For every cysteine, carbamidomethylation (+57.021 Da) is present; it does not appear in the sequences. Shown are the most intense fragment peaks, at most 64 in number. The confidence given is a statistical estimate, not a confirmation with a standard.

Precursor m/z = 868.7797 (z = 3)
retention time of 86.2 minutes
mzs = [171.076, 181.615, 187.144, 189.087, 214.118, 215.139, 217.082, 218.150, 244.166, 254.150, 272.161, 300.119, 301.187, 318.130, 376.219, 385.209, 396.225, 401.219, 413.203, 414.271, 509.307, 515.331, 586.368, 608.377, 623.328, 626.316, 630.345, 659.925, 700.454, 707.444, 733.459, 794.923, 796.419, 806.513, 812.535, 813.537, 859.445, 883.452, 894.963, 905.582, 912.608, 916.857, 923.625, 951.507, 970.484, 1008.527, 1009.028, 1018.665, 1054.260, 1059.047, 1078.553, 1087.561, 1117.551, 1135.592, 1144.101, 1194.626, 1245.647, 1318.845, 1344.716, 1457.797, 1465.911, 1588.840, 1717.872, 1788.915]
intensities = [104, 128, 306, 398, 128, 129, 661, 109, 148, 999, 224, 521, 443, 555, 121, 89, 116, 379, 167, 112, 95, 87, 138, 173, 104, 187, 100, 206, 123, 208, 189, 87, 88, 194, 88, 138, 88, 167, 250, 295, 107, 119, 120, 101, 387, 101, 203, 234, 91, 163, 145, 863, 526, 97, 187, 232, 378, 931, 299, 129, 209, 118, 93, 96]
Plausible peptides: {"SETLGTNLAEMIVKFSSGISYSAAK": 0.99}
Error: +0.8 ppm
Cleavages seen: 19 of 24
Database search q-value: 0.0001
Source protein: Large ribosomal subunit protein uL1m (mRpL1, Q9VHT5)
Residues: 229-253
Neutral mass: 2603.317 Da
Residues the ladder does not order: S1-E2, G18-I19, S20-Y21, S22-A23, A24-K25
What each peak is:
- 187.144: TL-CO internal
- 189.087: a2
- 215.139: TL internal
- 217.082: b2
- 218.150: y2
- 272.161: y3-NH3
- 300.119: b3-H2O
- 318.130: b3
- 376.219: y4
- 413.203: b4-H2O
- 623.328: y12++
- 626.316: y6
- 794.923: y15++
- 796.419: y8
- 859.445: y16++
- 883.452: y9
- 894.963: y17++
- 951.507: y18++
- 970.484: y10
- 1008.527: y19++
- 1009.028: y19++ 13C
- 1059.047: y20++
- 1078.553: y21-H2O++
- 1087.561: y21++
- 1117.551: y11
- 1135.592: y22-NH3++
- 1144.101: y22++
- 1194.626: y23++
- 1245.647: y12
- 1344.716: y13
- 1457.797: y14
- 1588.840: y15
- 1717.872: y16
- 1788.915: y17

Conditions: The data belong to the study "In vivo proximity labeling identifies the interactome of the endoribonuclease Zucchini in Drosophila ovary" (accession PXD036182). Sample organism: Drosophila melanogaster. Conditions of this sample: material: ovary; genotype: transgenic Zucchini-TurboID; treatment: bait: Zucchini-TurboID; extract: streptavidin-enriched biotinylated peptides. Proteolytic enzyme: trypsin. MS2 spectra: HCD, acquired on Orbitrap Eclipse.